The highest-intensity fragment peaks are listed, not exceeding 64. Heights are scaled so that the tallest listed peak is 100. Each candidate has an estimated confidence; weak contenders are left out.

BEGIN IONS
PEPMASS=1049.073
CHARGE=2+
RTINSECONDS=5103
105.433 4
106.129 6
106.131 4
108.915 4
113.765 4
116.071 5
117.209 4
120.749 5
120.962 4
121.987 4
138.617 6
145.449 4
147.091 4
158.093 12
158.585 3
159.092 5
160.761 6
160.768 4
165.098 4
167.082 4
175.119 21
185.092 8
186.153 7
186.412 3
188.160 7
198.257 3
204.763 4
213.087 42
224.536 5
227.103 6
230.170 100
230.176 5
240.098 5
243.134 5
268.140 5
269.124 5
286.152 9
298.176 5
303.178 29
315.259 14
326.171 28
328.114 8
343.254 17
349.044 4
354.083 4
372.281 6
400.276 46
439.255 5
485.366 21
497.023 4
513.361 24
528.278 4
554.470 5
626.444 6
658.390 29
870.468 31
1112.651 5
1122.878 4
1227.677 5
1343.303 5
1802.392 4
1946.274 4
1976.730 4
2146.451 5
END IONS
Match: (tmt)-IGIIGGSGLDDPDILEQR (99%)
Modified residues: a TMT 6/10/11-plex tag on the N-terminus | Formula: C88[13C]4H154N23[15N]O31 | Bonds covered: 9 of 17 | Source protein: S-methyl-5'-thioadenosine phosphorylase (Mtap, Q9V813) | Observed mass: 2096.131 Da | Order not shown by the fragments: G5-D10, P12-D13, I14-E16
Fragment assignments: 158.093 [y1-NH3] | 175.119 [y1] | 185.092 [int(DP-CO)] | 213.087 [int(DP)] | 230.170 [cleaved tag] | 243.134 [int(LE)] | 286.152 [y2-NH3] | 303.178 [y2] | 315.259 [a1] | 326.171 [int(PDI)] | 328.114 [int(DDP)] | 343.254 [b1] | 372.281 [a2] | 400.276 [b2] | 439.255 [int(PDIL)] | 485.366 [a3] | 513.361 [b3] | 528.278 [y4-NH3] | 626.444 [b4] | 658.390 [y5] | 870.468 [y7] | 1112.651 [b10] | 1227.677 [b11]

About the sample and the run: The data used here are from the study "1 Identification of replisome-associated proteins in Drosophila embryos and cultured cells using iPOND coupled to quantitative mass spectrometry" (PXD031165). This one is from Drosophila melanogaster. Sample details: material: whole embryos; time: 3-5 h after egg laying (post-MZT); extract: iPOND streptavidin pull-down of EdU-labelled nascent chromatin; multiplexed conditions: EdU pulse and thymidine chase replicates. Peptides were generated by digestion with trypsin. Dissociation method: HCD.